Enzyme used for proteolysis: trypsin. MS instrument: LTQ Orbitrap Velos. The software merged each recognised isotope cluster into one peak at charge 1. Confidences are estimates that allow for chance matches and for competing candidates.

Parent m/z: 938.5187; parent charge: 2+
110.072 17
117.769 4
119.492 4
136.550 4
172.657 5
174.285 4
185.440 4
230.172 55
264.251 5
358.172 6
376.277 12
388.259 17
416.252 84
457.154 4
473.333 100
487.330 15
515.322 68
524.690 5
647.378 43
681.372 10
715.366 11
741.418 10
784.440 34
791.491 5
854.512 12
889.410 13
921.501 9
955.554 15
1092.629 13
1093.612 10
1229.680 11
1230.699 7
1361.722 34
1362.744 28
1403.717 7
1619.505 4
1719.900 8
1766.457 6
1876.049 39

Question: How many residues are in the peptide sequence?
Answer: Its length is 11 residues.

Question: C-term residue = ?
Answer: Lysine, written K.

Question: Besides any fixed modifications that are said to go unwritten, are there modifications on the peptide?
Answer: Yes. To be listed: a TMT 6/10/11-plex tag on the N-terminus, propionamide on C9 and a TMT 6/10/11-plex tag on K11.

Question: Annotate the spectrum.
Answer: [(110.07, "immonium H"), (230.17, "cleaved tag"), (376.28, "y1"), (388.26, "a1"), (416.25, "b1"), (473.33, "y2"), (487.33, "a2"), (515.32, "b2"), (647.38, "y3"), (681.37, "y9²⁺"), (741.42, "b4"), (784.44, "y4"), (854.51, "b5"), (921.50, "y5"), (955.55, "b6"), (1092.63, "b7"), (1229.68, "b8"), (1361.72, "y9"), (1403.72, "b9"), (1876.05, "prec")]

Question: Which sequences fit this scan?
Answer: [+229.1629]-WVPEITHHC[+71.0371]PK[+229.1629]
Match confidence: 99%

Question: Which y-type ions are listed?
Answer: y1, y2, y3, y4, y5 and y9.

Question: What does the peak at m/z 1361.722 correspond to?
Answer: At m/z 1361.722: y9, corresponding to the last 9 residues (PEITHHCPK), charge 1+.